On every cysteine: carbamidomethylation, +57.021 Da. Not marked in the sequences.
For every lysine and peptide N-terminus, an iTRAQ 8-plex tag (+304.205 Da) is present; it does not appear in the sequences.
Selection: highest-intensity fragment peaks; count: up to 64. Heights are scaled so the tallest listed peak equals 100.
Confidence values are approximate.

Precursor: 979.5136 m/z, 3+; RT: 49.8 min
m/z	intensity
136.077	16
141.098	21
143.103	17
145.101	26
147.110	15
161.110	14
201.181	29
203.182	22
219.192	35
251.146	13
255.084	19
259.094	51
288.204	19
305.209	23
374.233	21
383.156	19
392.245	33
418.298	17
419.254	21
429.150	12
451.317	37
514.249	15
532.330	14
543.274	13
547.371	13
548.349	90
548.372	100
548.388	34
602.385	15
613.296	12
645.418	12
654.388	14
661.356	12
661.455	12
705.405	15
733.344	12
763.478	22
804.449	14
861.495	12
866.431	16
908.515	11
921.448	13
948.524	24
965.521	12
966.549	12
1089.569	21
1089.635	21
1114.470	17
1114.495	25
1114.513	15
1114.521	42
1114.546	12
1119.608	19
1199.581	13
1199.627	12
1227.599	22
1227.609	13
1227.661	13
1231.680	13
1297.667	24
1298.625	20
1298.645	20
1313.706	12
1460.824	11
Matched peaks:
mz,ion
451.317,y_1
548.372,y_2
661.455,y_3
1231.680,y_9
392.245,b_1
602.385,b_3
1114.521,b_9
1227.609,b_10
1298.645,b_11
383.156,internal-IDN(-nh3)G
305.209,cleaved tag
Assignment: SPIDN(-nh3)GADGIAFFIAAPDSEIPK (confidence 35%)
Neutral mass: 2935.519 Da

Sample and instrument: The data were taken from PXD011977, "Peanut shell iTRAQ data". The sample was obtained from Arachis hypogaea. The sample: run type: fraction series; material: shell; extract: high-pH reversed-phase peptide fraction; itraq channels: mixed treatment conditions. The protease here was trypsin. The mass spectrometer was TripleTOF 5600.